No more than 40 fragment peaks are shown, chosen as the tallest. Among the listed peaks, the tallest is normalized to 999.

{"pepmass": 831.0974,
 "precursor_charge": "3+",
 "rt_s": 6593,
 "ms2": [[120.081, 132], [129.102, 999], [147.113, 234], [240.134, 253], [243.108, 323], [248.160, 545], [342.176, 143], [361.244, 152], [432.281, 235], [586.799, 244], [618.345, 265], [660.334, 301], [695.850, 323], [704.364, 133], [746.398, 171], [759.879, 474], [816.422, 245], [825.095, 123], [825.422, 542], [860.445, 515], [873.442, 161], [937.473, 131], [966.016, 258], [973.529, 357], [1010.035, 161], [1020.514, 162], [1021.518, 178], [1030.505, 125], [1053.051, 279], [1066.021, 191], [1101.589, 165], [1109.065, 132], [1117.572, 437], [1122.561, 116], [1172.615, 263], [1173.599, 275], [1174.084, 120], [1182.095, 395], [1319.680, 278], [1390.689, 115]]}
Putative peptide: KEESSPSRSALFAQLNQGEAITK (very high, 99%)
Monoisotopic mass: 2490.2714 Da
Cleavages seen: 15 of 22
Protein match: Adenylyl cyclase-associated protein 2 (CAP2, P40123)
Protein's organism: Homo sapiens
Measured neutral mass: 2490.270 Da
Fragment annotation: immonium F = 120.08, y1-H2O = 129.10, y1 = 147.11, b2-H2O = 240.13, internal-NQ = 243.11, y2 = 248.16, y3 = 361.24, y4 = 432.28, b11++ = 586.80, y6 = 618.35, b12++ = 660.33, b13++ = 695.85, y7 = 746.40, b14++ = 759.88, b15++ = 816.42, precursor-H2O+++ = 825.10, precursor-NH3+++ = 825.42, y8 = 860.45, b16++ = 873.44, b17++ = 937.47, y18++ = 966.02, y9 = 973.53, b19++ = 1030.51, y20++ = 1053.05, b20++ = 1066.02, y10 = 1101.59, y21-NH3++ = 1109.07, y21++ = 1117.57, b21++ = 1122.56, y11 = 1172.62, y22++ = 1182.10, b13 = 1390.69

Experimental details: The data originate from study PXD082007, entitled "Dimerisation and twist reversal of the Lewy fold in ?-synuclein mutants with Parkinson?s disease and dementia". The sample was taken from Homo sapiens. Sample conditions: material: brain; extract: sarkosyl-insoluble fraction; method: label-free LC-MS/MS, Q Exactive Plus. The digest was prepared with trypsin. How were the ions fragmented? By HCD.